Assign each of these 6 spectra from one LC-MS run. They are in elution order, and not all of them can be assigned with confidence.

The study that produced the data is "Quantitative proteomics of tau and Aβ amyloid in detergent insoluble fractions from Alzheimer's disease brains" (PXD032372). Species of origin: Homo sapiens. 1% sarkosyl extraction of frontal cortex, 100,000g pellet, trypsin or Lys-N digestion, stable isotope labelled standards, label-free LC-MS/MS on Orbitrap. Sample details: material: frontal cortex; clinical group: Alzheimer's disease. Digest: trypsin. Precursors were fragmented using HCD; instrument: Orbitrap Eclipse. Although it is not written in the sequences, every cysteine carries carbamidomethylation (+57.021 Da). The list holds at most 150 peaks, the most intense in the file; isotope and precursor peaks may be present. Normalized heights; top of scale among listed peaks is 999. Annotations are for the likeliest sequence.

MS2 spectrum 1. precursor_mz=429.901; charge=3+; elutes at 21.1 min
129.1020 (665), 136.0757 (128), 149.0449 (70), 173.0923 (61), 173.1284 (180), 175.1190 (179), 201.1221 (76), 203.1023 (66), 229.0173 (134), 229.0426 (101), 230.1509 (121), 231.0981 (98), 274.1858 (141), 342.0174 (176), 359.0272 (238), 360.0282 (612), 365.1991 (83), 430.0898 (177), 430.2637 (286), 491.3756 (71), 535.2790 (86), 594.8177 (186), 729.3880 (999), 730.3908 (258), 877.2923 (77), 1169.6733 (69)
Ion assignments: 173.13 a2, 175.12 y1, 201.12 b2, 203.10 int(TE-CO), 230.15 int(TK), 231.10 int(TE), 274.19 y2, 365.20 y7(2+), 535.28 y10-H2O(2+), 594.82 y11(2+), 729.39 y7, 730.39 y7 isotope
Top candidate: VTETKPTGAEVR [very likely]
Modified residues: none
Chemical formula: C54H94N16O20
Theoretical neutral mass: 1286.6830 Da
Matched intensity: 46%
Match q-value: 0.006
From protein: Ankyrin repeat domain-containing protein 24 (ANKRD24, Q8TF21)
Order taken from the database: E3-K5, P6-E10

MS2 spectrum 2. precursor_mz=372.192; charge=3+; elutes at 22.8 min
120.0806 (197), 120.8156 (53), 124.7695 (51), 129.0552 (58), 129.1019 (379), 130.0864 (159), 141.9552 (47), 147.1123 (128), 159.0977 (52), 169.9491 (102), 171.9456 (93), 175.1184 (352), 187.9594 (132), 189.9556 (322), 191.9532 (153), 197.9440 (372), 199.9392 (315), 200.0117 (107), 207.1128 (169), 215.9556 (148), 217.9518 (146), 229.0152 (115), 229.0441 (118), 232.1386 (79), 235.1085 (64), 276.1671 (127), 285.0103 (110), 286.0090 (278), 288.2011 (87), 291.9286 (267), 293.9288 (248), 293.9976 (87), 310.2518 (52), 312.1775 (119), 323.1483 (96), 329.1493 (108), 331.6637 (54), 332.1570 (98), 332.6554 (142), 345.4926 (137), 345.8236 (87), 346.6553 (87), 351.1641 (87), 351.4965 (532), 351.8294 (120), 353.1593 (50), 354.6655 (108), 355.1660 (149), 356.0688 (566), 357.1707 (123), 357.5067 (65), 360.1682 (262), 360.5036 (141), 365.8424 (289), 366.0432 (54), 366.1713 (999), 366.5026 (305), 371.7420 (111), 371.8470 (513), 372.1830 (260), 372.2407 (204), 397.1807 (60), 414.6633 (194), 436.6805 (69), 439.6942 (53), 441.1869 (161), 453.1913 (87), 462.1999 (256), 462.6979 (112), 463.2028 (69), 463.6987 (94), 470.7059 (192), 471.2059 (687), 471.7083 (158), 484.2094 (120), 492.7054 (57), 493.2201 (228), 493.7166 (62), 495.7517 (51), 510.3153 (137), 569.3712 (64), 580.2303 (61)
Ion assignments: no ion series assigned
Top candidate: not identified

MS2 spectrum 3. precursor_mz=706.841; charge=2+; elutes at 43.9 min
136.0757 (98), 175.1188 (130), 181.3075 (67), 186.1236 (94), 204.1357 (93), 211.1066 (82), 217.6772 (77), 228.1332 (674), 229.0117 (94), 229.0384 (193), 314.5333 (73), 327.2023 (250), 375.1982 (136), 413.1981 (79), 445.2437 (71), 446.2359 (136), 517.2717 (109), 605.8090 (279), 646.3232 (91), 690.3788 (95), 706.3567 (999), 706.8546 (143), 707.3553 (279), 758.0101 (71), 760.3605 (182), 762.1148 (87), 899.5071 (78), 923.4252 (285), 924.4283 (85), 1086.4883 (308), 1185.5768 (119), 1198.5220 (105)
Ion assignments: no ion series assigned
Top candidate: no peptide assigned

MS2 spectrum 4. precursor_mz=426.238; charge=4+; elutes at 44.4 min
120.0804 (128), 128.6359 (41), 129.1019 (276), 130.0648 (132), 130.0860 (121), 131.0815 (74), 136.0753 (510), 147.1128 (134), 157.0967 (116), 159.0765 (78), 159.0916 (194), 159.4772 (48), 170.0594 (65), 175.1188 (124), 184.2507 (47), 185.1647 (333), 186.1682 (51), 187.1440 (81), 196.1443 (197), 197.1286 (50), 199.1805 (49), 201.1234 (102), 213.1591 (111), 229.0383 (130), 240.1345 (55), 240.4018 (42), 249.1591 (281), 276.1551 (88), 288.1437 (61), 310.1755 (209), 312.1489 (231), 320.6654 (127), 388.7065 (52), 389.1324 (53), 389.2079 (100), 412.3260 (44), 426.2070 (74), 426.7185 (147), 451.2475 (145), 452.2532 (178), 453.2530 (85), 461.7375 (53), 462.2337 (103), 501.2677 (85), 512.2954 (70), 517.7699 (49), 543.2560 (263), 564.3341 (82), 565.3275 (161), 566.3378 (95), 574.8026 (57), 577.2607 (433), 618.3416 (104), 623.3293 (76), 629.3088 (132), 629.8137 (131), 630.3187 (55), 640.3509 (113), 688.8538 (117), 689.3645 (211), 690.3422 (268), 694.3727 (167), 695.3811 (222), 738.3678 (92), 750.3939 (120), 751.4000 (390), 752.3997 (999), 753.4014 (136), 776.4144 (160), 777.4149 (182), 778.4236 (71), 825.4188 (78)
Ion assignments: 175.12 y1, 185.16 a2, 186.17 a2 isotope, 213.16 b2, 389.21 y6(2+), 501.27 y8-NH3(2+), 512.30 y4, 623.33 y5-NH3, 640.35 y5, 688.85 y11(2+), 777.41 y6, 778.42 y6 isotope
Top candidate: LVLTQEQLHQLHSR [likely]

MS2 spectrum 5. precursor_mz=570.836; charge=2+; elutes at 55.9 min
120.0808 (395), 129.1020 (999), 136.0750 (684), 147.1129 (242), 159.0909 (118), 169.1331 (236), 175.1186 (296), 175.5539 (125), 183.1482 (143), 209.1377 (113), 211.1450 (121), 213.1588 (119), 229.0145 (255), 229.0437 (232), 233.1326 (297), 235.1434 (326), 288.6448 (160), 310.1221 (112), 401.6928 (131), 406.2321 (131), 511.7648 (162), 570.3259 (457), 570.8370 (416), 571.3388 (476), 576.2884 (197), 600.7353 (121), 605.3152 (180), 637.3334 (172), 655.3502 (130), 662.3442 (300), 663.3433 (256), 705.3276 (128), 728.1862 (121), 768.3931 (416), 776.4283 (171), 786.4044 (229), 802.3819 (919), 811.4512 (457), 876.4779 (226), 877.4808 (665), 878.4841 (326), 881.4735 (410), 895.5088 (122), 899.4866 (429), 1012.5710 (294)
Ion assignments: 120.08 imm. F, 129.10 y1-H2O, 136.08 imm. Y, 147.11 y1, 570.84 p(2+), 571.34 p(2+) isotope, 768.39 y6-H2O, 786.40 y6, 877.48 b7-H2O, 878.48 b7-H2O isotope, 881.47 y7-H2O, 899.49 y7, 1012.57 y8
Top candidate: KLLTYEFVK [very likely]
Modified residues: none
Chemical formula: C56H89N11O14
Theoretical neutral mass: 1139.6590 Da
Matched intensity: 46%
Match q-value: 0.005
From protein: Melanoma-associated antigen D1 (MAGED1, Q9Y5V3)
Order taken from the database: T4-V8
Another precursor seems to contribute: HVLFGTVGVPEHTYR (3+), giving 175.12 y1, 576.29 y4, 705.33 y5, 802.38 y6, 811.45 b8

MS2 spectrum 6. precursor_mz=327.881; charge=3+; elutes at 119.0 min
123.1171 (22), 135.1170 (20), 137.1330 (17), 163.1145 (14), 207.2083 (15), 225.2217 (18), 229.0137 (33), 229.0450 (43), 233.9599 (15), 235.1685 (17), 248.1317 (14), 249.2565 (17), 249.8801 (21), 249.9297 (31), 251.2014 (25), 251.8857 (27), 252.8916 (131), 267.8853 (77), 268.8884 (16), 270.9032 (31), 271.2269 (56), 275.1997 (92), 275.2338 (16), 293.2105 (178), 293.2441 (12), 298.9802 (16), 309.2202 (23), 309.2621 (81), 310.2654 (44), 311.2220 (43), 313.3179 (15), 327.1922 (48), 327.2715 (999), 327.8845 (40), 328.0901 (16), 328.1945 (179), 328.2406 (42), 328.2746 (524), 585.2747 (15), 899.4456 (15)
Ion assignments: no ion series assigned
Top candidate: no confident match